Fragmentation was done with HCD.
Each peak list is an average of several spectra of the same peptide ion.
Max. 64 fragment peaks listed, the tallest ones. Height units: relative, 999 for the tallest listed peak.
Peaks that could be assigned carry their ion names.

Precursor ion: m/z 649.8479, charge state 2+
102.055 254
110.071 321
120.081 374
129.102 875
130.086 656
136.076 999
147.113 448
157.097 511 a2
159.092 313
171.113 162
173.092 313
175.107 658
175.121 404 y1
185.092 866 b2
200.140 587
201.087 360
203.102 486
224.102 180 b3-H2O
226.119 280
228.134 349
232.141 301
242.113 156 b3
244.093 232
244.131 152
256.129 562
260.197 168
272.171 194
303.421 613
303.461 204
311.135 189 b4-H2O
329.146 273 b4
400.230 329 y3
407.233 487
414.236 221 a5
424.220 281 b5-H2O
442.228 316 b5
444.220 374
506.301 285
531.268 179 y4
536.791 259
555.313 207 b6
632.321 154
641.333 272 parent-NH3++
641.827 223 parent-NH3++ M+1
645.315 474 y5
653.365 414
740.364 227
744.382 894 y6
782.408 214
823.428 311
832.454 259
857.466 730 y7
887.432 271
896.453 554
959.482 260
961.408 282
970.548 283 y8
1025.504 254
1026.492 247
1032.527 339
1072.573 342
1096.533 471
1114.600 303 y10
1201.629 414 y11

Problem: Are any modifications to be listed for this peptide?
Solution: No, there is none to report.

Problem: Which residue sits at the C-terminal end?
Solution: Arginine (R)

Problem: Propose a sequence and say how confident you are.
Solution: PSGSLIVNMPQR (confidence 99%)